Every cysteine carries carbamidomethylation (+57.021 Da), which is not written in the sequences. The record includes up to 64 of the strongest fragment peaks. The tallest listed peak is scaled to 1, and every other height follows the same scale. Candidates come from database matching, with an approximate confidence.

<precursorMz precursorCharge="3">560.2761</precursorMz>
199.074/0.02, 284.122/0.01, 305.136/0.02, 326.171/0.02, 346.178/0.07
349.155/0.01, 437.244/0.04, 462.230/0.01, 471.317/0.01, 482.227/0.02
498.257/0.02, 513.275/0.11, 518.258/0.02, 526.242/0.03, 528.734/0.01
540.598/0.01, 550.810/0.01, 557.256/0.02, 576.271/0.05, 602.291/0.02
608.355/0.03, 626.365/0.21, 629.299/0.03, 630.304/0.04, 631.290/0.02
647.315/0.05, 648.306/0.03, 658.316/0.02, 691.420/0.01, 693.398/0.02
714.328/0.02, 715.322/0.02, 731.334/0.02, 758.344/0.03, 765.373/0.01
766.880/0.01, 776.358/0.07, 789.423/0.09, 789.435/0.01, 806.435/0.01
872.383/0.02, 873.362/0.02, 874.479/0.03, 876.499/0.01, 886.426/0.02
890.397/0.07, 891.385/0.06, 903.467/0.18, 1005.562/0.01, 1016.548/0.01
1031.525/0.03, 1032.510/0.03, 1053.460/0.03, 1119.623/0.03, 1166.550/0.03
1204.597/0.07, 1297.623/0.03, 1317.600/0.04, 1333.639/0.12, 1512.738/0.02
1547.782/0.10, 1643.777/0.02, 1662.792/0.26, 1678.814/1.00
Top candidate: MK[hydroxyisobutyryl]ETAENYLGHTAK
Assignment confidence: unlikely
Interpreted peaks:
346.178	b2
513.275	y5
576.271	b4
608.355	y6-H2O
626.365	y6
629.299	b5-H2O
647.315	b5
658.316	y12-H2O++
731.334	b12++
758.344	b6-H2O
765.373	y13-H2O++
776.358	b6
789.423	y7
872.383	b7-H2O
873.362	b7-NH3
886.426	y8-NH3
890.397	b7
903.467	y8
1032.510	y9
1053.460	b8
1166.550	b9
1204.597	y11
1333.639	y12
1547.782	y13
1678.814	precursor

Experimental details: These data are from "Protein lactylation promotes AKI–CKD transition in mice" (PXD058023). organism=Mus musculus. Experimental condition: material: kidney. Peptides were produced with trypsin as the protease. These spectra were measured on timsTOF Pro. Fragment m/z values are singly charged equivalents where a charge could be assigned, and as recorded otherwise.